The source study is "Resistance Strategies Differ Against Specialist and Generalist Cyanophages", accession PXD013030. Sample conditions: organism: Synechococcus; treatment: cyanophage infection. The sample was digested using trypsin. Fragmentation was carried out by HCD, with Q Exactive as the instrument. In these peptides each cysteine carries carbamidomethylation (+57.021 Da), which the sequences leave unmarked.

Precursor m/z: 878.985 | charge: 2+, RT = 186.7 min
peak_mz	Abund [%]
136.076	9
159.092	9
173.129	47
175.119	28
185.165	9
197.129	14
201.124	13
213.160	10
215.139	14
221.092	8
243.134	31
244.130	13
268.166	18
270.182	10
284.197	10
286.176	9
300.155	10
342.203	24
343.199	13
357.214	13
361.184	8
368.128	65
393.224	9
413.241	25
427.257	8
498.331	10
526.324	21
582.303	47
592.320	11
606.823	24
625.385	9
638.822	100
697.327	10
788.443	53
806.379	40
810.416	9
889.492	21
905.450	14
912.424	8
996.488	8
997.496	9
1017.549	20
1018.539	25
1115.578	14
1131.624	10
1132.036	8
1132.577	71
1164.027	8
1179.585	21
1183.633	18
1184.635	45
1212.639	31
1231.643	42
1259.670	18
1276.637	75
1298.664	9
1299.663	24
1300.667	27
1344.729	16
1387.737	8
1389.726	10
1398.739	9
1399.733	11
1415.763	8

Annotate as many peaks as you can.
175.119 is y1, 215.139 is a2, 243.134 is b2, 268.166 is PVA internal, 284.197 is VAL internal, 300.155 is EVA internal, 342.203 is b3, 393.224 is y3, 413.241 is b4, 498.331 is a5, 526.324 is b5, 592.320 is y5, 788.443 is y7, 889.492 is y8, 1017.549 is y9, 1132.577 is y10, 1231.643 is y11, 1344.729 is y12, 1398.739 is y13-NH3, 1399.733 is y13-NH3 isotope, 1415.763 is y13

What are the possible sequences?
LEVALVDQTPVAQAFR
How sure: confident, 99%
Probable second peptide in the scan: GYM[Oxidation]LPPGLSFVAM[Oxidation]GER, 2+, precursor 878.93. Ions: 221.092 is b2, 361.184 is y3, 368.128 is b3, 912.424 is y8, 1179.585 is y11, 1276.637 is y12, 1389.726 is y13